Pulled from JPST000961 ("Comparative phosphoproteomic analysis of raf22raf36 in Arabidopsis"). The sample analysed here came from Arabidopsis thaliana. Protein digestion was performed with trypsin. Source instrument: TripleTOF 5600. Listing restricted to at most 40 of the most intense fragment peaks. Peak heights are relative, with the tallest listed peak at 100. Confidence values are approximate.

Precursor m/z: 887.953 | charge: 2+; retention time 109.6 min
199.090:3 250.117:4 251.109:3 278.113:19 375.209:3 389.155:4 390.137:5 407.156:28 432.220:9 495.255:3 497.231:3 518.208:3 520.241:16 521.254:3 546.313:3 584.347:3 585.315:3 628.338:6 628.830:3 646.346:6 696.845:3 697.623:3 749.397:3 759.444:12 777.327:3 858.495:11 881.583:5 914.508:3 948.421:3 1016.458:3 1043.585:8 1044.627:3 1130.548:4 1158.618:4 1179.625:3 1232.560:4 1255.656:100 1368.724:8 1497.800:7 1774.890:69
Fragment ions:
y4 432.220
y6 +TI 646.346
y7 +I 759.444
y8 +V 858.495
y10 +GQ 1043.585
y11 +D 1158.618
y12 +P 1255.656
y12^2 628.338
y13 +L 1368.724
y14 +E 1497.800
y14^2 749.397
b2 +NY 278.113
b3 +E 407.156
b4 +L 520.241
b9 1016.458
b3-NH3 390.137
a2 250.117
prec 1774.890
Peptide: NYELPDGQVITIGAER
Estimated probability: 99%
Chemical formula: C77H123N21O27; Bonds covered: 9 of 15; Neutral mass: 1773.891 Da; Residues whose order the peaks leave open: N1-Y2, G7-Q8, T11-I12, G13-R16